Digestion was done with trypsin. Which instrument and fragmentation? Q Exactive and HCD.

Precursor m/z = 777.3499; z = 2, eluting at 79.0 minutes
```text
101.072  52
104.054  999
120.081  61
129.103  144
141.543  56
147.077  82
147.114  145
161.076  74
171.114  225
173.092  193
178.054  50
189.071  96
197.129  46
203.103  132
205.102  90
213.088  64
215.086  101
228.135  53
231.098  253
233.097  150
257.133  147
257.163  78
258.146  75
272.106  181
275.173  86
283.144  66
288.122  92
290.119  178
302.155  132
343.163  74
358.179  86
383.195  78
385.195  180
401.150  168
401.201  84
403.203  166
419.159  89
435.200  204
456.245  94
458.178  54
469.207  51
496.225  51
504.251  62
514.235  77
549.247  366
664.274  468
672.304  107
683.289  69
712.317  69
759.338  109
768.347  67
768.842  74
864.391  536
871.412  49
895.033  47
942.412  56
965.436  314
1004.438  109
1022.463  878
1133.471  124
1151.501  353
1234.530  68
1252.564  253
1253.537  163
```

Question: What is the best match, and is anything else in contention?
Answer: LGMTEGTSLDNC[+57.0215]QK, probability 0.99

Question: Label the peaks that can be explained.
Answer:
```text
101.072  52 imm(Q)
104.054  999 imm(M)
120.081  61 unassigned
129.103  144 y(1)-H2O
141.543  56 unassigned
147.077  82 unassigned
147.114  145 y(1)
161.076  74 internal GM-CO
171.114  225 b(2)
173.092  193 unassigned
178.054  50 unassigned
189.071  96 internal GM
197.129  46 unassigned
203.103  132 internal TE-CO
205.102  90 internal MT-CO
213.088  64 internal TE-H2O
215.086  101 internal MT-H2O
228.135  53 unassigned
231.098  253 internal TE
233.097  150 internal MT
257.133  147 unassigned
257.163  78 y(2)-H2O
258.146  75 y(2)-NH3
272.106  181 internal GMT-H2O
275.173  86 y(2)
283.144  66 unassigned
288.122  92 internal TEG
290.119  178 internal GMT
302.155  132 b(3)
343.163  74 internal LDN
358.179  86 unassigned
383.195  78 unassigned
385.195  180 b(4)-H2O
401.150  168 unassigned
401.201  84 unassigned
403.203  166 b(4)
419.159  89 internal GMTE
435.200  204 y(3)
456.245  94 unassigned
458.178  54 unassigned
469.207  51 unassigned
496.225  51 unassigned
504.251  62 unassigned
514.235  77 b(5)-H2O
549.247  366 y(4)
664.274  468 y(5)
672.304  107 b(7)-H2O
683.289  69 y(12)-H2O++
712.317  69 unassigned
759.338  109 b(8)-H2O
768.347  67 precursor-H2O++
768.842  74 precursor-NH3++
864.391  536 y(7)
871.412  49 unassigned
895.033  47 unassigned
942.412  56 unassigned
965.436  314 y(8)
1004.438  109 unassigned
1022.463  878 y(9)
1133.471  124 unassigned
1151.501  353 y(10)
1234.530  68 y(11)-H2O
1252.564  253 y(11)
1253.537  163 unassigned
```

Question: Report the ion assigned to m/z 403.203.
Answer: The peak at m/z 403.203 is b(4): the first 4 residues (LGMT), charge 1+.

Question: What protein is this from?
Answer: EF-hand domain-containing protein (AXG93_436s1440, A0A176VCR4), residues 163 to 176 (shared; other genes: 1).

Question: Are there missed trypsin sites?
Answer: No site was missed.